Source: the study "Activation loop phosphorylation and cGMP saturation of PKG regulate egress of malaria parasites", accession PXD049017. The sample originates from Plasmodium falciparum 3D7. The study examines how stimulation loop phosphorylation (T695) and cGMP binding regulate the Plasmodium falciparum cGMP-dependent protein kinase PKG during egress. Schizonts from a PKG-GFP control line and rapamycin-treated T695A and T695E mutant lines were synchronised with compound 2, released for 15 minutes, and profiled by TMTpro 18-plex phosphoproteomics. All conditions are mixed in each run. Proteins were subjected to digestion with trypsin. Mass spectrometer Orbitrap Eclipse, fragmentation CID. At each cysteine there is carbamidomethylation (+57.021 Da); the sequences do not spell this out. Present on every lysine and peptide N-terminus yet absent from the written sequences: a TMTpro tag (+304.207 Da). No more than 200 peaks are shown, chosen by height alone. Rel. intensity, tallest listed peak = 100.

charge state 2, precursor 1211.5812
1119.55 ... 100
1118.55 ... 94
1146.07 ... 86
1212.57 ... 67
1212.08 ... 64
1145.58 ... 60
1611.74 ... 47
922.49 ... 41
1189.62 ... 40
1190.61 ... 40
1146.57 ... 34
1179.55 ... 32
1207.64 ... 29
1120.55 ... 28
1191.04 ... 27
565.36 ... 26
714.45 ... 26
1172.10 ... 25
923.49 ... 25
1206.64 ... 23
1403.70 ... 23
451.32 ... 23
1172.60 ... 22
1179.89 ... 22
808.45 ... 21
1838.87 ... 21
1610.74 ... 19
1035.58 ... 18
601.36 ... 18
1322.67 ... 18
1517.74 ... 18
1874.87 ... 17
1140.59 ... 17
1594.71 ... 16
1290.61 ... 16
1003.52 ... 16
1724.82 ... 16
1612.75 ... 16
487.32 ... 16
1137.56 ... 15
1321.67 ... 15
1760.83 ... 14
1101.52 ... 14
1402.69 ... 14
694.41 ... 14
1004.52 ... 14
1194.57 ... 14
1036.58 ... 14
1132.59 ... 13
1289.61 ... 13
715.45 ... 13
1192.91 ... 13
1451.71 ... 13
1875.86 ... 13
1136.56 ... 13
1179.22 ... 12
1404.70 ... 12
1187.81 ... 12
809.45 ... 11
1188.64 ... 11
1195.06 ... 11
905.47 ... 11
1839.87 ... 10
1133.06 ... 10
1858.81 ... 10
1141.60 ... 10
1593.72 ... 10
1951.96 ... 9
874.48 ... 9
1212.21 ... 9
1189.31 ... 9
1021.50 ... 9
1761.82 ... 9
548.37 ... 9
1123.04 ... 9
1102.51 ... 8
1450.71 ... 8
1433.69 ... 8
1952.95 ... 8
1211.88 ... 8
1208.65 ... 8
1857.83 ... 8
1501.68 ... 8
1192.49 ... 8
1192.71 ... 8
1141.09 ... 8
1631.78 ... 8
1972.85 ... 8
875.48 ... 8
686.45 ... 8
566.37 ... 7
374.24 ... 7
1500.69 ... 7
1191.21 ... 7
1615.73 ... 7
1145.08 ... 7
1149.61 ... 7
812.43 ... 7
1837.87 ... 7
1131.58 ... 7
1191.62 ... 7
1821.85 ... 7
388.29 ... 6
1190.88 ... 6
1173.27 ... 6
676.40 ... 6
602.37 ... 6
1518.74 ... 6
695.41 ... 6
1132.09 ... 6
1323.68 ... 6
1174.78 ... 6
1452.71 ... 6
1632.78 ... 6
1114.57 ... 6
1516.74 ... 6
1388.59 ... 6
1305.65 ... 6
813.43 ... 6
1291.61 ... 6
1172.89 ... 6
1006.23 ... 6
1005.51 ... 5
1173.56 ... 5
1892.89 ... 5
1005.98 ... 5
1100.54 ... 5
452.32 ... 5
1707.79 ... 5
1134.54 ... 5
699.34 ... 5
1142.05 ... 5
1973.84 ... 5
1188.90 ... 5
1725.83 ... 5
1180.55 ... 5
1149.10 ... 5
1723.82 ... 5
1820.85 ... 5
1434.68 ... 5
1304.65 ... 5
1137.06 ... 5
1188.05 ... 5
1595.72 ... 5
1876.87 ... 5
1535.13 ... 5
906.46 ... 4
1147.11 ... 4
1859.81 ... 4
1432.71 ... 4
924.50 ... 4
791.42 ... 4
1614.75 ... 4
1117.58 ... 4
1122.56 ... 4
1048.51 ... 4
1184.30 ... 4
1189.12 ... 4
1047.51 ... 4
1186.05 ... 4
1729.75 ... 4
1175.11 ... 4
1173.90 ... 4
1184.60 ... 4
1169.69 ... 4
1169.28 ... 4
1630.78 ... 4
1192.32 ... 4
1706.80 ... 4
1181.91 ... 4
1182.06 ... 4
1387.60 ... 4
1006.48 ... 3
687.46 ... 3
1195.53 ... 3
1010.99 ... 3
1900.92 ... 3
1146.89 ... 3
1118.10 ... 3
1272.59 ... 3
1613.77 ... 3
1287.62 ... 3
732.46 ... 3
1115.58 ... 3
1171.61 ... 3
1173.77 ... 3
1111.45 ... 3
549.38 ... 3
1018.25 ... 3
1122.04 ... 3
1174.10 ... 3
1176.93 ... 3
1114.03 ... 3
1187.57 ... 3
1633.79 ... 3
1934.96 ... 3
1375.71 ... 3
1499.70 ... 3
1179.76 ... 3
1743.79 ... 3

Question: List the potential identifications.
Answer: S[Phospho]INICEDGNINNENK
Estimated probability: 99%

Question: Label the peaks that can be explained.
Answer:
451.32,y1
452.32,y1+i
487.32,b2-H3PO4
565.36,y2
566.37,y2+i
601.36,b3-H3PO4
602.37,b3-H3PO4+i
676.40,y3-H2O
694.41,y3
695.41,y3+i
699.34,b3
714.45,b4-H3PO4
715.45,b4-H3PO4+i
791.42,y4-NH3
808.45,y4
809.45,y4+i
812.43,b4
813.43,b4+i
874.48,b5-H3PO4
875.48,b5-H3PO4+i
905.47,y5-NH3
922.49,y5
923.49,y5+i
924.50,y5+2i
1003.52,b6-H3PO4
1004.52,b6-H3PO4+i
1035.58,y6
1036.58,y6+i
1118.55,b7-H3PO4
1119.55,b7-H3PO4+i
1120.55,b7-H3PO4+2i
1132.59,y7-NH3
1149.61,y7
1188.64,y8-H2O
1189.62,y8-NH3
1190.61,y8-NH3+i
1206.64,y8
1207.64,y8+i
1208.65,y8+2i
1289.61,b9-H3PO4
1290.61,b9-H3PO4+i
1291.61,b9-H3PO4+2i
1304.65,y9-NH3
1305.65,y9-NH3+i
1321.67,y9
1322.67,y9+i
1323.68,y9+2i
1387.60,b9
1402.69,b10-H3PO4
1403.70,b10-H3PO4+i
1404.70,b10-H3PO4+2i
1432.71,y10-H2O
1433.69,y10-NH3
1450.71,y10
1451.71,y10+i
1452.71,y10+2i
1500.69,b10
1501.68,b10+i
1516.74,b11-H3PO4
1593.72,y11-NH3
1594.71,y11-NH3+i
1595.72,y11-NH3+2i
1610.74,y11
1630.78,b12-H3PO4
1706.80,y12-NH3
1707.79,y12-NH3+i
1723.82,y12
1820.85,y13-NH3
1821.85,y13-NH3+i
1837.87,y13

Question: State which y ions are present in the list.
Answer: y1, y2, y3, y4, y5, y6, y7, y8, y9, y10, y11, y12 and y13.